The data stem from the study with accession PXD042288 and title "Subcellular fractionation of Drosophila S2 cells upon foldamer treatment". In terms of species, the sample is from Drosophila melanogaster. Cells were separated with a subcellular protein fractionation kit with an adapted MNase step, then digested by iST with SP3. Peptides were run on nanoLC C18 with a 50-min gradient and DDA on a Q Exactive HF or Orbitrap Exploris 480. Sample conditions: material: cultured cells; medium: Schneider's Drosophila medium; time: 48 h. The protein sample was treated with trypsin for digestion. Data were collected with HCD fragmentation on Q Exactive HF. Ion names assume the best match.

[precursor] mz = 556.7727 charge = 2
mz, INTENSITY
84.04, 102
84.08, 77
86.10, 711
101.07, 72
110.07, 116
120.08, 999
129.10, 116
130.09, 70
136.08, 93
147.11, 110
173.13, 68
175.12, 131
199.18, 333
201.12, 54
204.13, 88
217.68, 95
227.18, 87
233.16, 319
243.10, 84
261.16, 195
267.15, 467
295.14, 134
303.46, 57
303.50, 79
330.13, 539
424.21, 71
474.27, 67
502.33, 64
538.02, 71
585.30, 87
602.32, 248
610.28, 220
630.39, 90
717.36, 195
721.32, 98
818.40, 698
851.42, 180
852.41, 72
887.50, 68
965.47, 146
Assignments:
- 175.12: y1 +R
- 474.27: y4 +GLE
- 602.32: y5 +Q
- 717.36: y6 +D
- 818.40: y7 +T
- 965.47: y8 +F
- 295.14: b2 +FF
- 585.30: y5-NH3
- 267.15: a2
- 84.04: E-H2O immonium
- 86.10: L/I immonium
- 101.07: Q immonium
- 120.08: F immonium
Rank 1: FFTDQGLER
Chance of being right: 99%
Lower-ranked matches: -
Elemental formula: C50H73N13O16
Calculated mass: 1111.5298 Da
Precursor error: +0.9 ppm
Backbone bonds with an ion: 6 of 8
Order taken from the database: G6-E8